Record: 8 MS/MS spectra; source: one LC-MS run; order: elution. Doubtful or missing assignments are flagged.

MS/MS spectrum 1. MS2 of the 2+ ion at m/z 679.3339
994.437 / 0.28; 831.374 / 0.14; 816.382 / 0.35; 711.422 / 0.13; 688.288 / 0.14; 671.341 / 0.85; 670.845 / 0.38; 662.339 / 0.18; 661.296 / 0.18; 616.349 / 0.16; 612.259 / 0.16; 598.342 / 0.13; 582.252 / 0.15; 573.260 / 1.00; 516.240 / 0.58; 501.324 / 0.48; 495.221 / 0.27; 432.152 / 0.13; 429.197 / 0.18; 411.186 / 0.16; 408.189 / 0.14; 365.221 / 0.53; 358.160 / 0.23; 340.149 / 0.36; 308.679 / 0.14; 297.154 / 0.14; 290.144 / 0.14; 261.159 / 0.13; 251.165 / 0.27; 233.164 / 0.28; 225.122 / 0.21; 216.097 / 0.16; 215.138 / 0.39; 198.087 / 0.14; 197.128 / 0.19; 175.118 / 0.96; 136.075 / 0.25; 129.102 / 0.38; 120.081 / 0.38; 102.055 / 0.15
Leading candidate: ELDAIKD[Carbamidomethyl]PEDR [35%]; alternatively ELDAIKDPE[Carbamidomethyl]DR [35%]
Peaks accounted for (top candidate):
175.118 → y1
516.240 → y4
215.138 → a2
340.149 → b3-H2O
816.382 → y6
358.160 → b3
225.122 → b2-H2O
429.197 → b4
411.186 → b4-H2O
102.055 → a1
688.288 → y5
290.144 → y2

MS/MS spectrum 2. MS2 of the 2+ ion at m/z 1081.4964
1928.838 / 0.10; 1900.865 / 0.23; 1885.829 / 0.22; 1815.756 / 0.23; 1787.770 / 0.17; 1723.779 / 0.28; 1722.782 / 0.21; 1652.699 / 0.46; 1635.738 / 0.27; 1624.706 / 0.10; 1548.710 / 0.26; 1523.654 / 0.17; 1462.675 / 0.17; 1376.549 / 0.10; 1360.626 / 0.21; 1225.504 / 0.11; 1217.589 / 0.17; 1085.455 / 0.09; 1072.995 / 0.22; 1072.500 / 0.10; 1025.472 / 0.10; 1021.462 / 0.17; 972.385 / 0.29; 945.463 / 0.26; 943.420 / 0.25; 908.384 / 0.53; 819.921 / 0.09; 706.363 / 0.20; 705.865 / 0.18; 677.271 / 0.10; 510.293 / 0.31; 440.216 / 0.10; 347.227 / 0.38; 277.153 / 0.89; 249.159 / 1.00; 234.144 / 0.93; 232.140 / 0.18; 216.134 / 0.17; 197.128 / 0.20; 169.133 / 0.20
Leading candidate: IYYSSSTGNTEQVAEYISK plus a sodium ion in place of a proton (+21.982 Da), site not determined [90%]
Peaks accounted for:
249.159 → a2
234.144 → y2
277.153 → b2
1652.699 → b15
347.227 → y3
510.293 → y4
1723.779 → y16 isotope
1635.738 → y15
1548.710 → y14
943.420 → y17++
1815.756 → b16
1885.829 → y17
1722.782 → y16
1360.626 → y12
1523.654 → b14
216.134 → y2-H2O
1787.770 → a16
1225.504 → b11
1928.838 → b17
1624.706 → a15
440.216 → b3

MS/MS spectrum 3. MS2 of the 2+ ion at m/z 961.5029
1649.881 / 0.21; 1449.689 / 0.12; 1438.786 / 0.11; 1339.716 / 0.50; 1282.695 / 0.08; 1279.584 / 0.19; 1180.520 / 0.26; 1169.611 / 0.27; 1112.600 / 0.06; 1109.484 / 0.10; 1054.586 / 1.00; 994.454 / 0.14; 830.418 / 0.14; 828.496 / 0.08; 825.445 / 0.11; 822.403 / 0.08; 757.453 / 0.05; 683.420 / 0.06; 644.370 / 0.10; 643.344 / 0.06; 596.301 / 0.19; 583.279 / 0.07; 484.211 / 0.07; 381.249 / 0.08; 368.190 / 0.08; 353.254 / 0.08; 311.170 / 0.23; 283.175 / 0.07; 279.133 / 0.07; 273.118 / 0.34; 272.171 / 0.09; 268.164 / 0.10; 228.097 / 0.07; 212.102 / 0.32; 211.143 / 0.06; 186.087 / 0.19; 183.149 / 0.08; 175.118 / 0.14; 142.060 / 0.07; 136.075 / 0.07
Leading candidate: [Carbamidomethyl]-TNPNVGLDPEALSLATPR [60%]
Peaks accounted for:
1054.586 → y10
1339.716 → y13
273.118 → b2
212.102 → NP internal
1169.611 → y11
311.170 → PNV internal
1649.881 → y16
596.301 → PNVGLD internal
175.118 → y1
1438.786 → y14
825.445 → y16++
644.370 → y6
272.171 → y2
368.190 → PNVG internal
828.496 → y8
1282.695 → y12
583.279 → b5
484.211 → b4
757.453 → y7

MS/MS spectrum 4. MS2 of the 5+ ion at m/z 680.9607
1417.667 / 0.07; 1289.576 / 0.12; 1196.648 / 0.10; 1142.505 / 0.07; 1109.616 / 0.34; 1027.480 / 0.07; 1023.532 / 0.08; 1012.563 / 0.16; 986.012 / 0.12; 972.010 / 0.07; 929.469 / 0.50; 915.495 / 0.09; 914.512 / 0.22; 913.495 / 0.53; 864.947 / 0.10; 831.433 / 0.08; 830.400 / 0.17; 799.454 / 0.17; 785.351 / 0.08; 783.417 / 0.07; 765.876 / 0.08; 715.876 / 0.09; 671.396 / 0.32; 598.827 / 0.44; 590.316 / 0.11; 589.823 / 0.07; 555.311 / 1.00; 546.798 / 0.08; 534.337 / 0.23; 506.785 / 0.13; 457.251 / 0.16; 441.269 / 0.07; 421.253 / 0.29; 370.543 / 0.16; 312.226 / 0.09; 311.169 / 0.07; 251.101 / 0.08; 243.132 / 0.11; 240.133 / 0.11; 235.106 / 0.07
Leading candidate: VVLEKFDIELAH[Carbamidomethyl]GGYELAYSPVNQHIFVR [30%]; alternatively VVLEKFD[Carbamidomethyl]IELAHGGYELAYSPVNQHIFVR [15%]; alternatively VVLEKFDIE[Carbamidomethyl]LAHGGYELAYSPVNQHIFVR [15%]
Peaks accounted for (top candidate):
555.311 → y9++
913.495 → y7
929.469 → b16++
598.827 → y10++
1109.616 → y9
671.396 → y5
421.253 → y3
534.337 → y4
799.454 → y6
457.251 → y7++
1012.563 → y8
370.543 → y9+++
506.785 → y8++
986.012 → b17++
243.132 → LE internal
590.316 → y10-NH3++
864.947 → b15++
1196.648 → y10
715.876 → y12++
312.226 → b3
546.798 → y9-NH3++
251.101 → YS internal
441.269 → b4
783.417 → b14++
235.106 → AY internal
589.823 → y10-H2O++
311.169 → PVN internal

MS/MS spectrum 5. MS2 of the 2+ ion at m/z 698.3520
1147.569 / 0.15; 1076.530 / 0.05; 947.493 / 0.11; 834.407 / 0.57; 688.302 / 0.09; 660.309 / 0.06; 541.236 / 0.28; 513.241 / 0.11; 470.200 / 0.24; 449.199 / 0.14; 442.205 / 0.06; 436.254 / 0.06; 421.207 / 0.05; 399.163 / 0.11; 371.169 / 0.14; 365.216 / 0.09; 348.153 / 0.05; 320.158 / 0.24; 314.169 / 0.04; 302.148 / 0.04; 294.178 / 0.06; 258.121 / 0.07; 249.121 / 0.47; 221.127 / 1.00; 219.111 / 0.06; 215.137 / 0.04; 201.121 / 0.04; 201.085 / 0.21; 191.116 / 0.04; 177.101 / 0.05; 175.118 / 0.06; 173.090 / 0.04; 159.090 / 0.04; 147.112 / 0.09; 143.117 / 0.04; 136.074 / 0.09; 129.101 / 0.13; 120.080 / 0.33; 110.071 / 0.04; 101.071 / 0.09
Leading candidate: TFAEIPN[Ammonia-loss]GFAAFK [70%]
Peaks accounted for:
221.127 → a2
834.407 → y8
249.121 → b2
120.080 → Imm-F
541.236 → PN[Ammonia-loss]GFAA internal
470.200 → PN[Ammonia-loss]GFA internal
320.158 → b3
201.085 → AE internal
1147.569 → y11
449.199 → b4
129.101 → y1-H2O
947.493 → y9
399.163 → PN[Ammonia-loss]GF internal
365.216 → y3
147.112 → y1
219.111 → FA internal
294.178 → y2
436.254 → y4
1076.530 → y10
348.153 → FAE internal
421.207 → a4
173.090 → AE-CO internal
314.169 → AEI internal
302.148 → b3-H2O
191.116 → FA-CO internal

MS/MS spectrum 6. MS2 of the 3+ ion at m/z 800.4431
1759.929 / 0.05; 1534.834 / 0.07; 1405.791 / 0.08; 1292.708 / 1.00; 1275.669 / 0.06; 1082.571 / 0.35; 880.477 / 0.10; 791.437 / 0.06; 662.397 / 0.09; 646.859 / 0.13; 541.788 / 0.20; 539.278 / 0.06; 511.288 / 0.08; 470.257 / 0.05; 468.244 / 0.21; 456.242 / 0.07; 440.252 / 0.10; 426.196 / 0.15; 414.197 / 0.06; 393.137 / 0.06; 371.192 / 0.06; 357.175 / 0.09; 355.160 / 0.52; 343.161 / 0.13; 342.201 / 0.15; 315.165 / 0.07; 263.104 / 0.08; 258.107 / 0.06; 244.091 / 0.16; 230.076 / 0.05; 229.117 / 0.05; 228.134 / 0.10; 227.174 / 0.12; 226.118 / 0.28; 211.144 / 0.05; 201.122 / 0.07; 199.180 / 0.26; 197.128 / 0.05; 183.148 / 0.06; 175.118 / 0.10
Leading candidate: LLDAGVAPQEIPLPH[Carbamidomethyl]EFLINR [70%]
Peaks accounted for:
1292.708 → y10
355.160 → PQE internal
1082.571 → y8
226.118 → PQ internal
199.180 → a2
468.244 → PQEI internal
541.788 → y8++
244.091 → DAG internal
342.201 → b3
426.196 → APQE internal
343.161 → DAGV internal
646.859 → y10++
227.174 → b2
228.134 → IN internal
880.477 → y14++
175.118 → y1
662.397 → y5
357.175 → LDAG internal
1405.791 → y11
201.122 → LD-CO internal
1534.834 → y12
791.437 → y6
258.107 → QE internal
1275.669 → y10-NH3
371.192 → QEI internal
183.148 → IP-CO internal
229.117 → LD internal
470.257 → b5
1759.929 → y14
211.144 → IP internal

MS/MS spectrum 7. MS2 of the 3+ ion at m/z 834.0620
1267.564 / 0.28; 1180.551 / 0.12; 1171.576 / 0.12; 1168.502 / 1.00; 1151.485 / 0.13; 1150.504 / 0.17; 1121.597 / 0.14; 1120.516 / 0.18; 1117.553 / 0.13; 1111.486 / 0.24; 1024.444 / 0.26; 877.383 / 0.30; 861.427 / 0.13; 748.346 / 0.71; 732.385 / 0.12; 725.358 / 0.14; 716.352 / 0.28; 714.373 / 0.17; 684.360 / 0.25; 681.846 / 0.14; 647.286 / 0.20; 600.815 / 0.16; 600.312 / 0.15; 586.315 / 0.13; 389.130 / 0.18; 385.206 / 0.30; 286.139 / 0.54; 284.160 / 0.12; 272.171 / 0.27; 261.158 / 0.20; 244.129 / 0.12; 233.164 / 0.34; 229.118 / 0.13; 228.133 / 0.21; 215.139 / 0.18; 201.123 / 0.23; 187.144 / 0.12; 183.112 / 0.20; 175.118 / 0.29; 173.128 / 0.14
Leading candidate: [Carbamidomethyl]-IDVFSIDTGDIVGSFETC[Carbamidomethyl]NTPR [55%]; alternatively ID[Carbamidomethyl]VFSIDTGDIVGSFETC[Carbamidomethyl]NTPR [20%]
Peaks accounted for (top candidate):
1168.502 → y10
748.346 → y6
286.139 → b2
385.206 → b3
877.383 → y7
175.118 → y1
1267.564 → y11
272.171 → y2
1024.444 → y8
1111.486 → y9
201.123 → SI internal
647.286 → y5
183.112 → SI-H2O internal
1120.516 → b10
389.130 → DTGD internal
1150.504 → y10-H2O
714.373 → b6-H2O
173.128 → SI-CO internal
229.118 → ID internal
1151.485 → y10-NH3
244.129 → VGS internal
732.385 → b6

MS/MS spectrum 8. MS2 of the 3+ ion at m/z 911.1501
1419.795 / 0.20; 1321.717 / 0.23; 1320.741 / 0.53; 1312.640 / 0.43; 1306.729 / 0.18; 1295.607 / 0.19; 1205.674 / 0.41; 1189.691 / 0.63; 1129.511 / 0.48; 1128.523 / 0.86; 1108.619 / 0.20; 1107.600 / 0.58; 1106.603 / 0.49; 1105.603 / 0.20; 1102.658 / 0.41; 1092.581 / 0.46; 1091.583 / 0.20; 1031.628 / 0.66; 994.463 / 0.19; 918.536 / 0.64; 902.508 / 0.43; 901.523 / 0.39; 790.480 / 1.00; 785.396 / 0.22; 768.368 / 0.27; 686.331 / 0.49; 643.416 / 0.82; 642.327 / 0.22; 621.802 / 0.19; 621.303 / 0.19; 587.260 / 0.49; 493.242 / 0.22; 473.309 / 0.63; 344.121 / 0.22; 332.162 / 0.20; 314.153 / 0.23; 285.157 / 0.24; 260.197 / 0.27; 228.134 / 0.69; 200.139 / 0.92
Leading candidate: not identified

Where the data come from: The sample was obtained from Phaeodactylum tricornutum. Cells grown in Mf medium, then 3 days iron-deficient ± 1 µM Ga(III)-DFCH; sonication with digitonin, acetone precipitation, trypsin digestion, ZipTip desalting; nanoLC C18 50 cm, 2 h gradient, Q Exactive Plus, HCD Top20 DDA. Experimental condition: material: cells. The digest was prepared with trypsin. Data acquired on Q Exactive Plus.